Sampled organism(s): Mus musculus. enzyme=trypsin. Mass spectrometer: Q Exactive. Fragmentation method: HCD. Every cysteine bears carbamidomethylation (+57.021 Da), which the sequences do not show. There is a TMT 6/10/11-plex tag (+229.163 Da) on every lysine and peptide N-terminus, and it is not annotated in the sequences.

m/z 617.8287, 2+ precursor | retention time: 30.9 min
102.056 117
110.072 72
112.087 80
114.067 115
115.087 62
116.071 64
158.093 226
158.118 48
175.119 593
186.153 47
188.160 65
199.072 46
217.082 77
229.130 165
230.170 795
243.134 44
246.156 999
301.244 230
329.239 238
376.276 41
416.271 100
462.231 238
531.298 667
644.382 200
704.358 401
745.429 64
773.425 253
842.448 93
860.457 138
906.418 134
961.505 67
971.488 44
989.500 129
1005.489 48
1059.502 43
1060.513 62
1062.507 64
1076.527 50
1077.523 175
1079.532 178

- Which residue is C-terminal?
  Arginine (R)

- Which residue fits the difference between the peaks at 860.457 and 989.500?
  A difference of 129.043 is observed; it matches glutamate (E), residue mass 129.043.

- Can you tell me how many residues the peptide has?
  9 residues in total.

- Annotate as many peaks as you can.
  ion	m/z
y1 +R	175.119
y2 +A	246.156
y4 +SE	462.231
y6 +LE	704.358
y8 +SD	906.418
b1 +V	329.239
b2 +S	416.271
b3 +D	531.298
b4 +L	644.382
b5 +E	773.425
b6 +S	860.457
b7 +E	989.500
y1-NH3	158.093
y2-NH3	229.130
b6-H2O	842.448
b7-H2O	971.488
a1	301.244
a5	745.429
a7	961.505
int(ES-H2O)	199.072
int(ES)	217.082
int(LE)	243.134
E immonium	102.056
R-NH3 immonium	112.087
whole tag	230.170

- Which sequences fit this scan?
  VSDLESEAR
Confidence: 0.99

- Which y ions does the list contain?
  y1, y2, y4, y6 and y8.

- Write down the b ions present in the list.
  b1, b2, b3, b4, b5, b6 and b7.

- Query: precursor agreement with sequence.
  Theoretical m/z 617.8275; mass error +2.0 ppm.

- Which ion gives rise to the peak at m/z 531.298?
  You are looking at b3 at m/z 531.298, which corresponds to the first 3 residues (VSD), charge 1+.